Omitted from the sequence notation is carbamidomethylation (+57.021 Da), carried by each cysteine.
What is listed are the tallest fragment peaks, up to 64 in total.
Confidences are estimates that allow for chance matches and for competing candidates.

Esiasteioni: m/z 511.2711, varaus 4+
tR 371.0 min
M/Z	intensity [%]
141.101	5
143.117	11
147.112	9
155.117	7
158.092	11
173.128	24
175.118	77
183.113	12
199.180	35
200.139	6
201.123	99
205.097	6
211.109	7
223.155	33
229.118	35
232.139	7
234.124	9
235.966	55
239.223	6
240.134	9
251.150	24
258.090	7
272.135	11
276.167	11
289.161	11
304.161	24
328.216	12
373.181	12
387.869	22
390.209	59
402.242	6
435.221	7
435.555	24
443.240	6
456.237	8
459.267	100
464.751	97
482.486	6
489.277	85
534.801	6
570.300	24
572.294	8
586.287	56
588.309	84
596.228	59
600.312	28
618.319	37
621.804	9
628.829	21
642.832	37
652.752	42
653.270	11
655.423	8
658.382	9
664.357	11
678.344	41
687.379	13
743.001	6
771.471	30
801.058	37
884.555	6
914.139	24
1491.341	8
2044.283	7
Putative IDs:
  SEKQNLDRAEIAVEGLNR [fairly high, 90%]
Formula: C84H144N28O31 | Error: +0.0 ppm | Share of listed intensity explained: 29% | Bonds covered: 8 of 17 | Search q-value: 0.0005 | Neutral mass: 2041.055 Da | Residues the ladder does not order: S1-E10
Assignments: 175.118 y1 +R, 289.161 y2 +N, 402.242 y3 +L, 459.267 y4 +G, 588.309 y5 +E, 687.379 y6 +V, 586.287 b10++, 642.832 b11++ +I, 678.344 b12++ +A, 158.092 y1-NH3, 272.135 y2-NH3, 570.300 y5-H2O

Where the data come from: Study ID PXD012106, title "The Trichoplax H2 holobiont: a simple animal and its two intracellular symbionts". The specimen is from Trichoplax sp. H2. Recorded for this sample: material: whole animals. Cleavage enzyme: trypsin. Fragmentation: HCD; instrument: Q Exactive.